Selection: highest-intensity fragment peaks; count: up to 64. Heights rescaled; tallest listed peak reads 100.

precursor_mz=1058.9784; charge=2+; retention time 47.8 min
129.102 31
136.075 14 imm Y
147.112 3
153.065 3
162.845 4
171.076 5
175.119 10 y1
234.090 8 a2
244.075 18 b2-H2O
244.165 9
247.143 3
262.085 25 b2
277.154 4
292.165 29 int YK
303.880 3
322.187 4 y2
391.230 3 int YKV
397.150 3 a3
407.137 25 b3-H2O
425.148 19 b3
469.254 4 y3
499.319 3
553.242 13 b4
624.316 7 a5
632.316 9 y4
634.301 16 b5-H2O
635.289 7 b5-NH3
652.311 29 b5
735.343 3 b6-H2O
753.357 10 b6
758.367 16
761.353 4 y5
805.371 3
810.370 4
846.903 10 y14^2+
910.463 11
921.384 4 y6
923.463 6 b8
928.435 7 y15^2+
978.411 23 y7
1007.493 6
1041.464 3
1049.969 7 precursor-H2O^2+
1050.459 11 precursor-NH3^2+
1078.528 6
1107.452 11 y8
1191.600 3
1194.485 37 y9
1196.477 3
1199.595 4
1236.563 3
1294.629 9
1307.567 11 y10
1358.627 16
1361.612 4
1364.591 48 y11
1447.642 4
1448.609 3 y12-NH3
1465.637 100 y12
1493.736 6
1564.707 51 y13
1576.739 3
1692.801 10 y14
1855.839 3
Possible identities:
* C(+57.02)TYKVTGLSEGC(+57.02)EYFFR [confident, 99%]
Calculated monoisotopic mass: 2115.9394 Da
Error: +1.3 ppm
Explained intensity: 77%
Neutral mass: 2115.942 Da

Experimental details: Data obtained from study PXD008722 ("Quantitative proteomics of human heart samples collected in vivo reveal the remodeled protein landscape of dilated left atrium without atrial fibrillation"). Sample source (organism): Homo sapiens. Sample details: material: right atrium biopsy; clinical group: mitral valve regurgitation; fraction: 2. Proteolysis was carried out with trypsin. Run on Q Exactive, fragmented with HCD.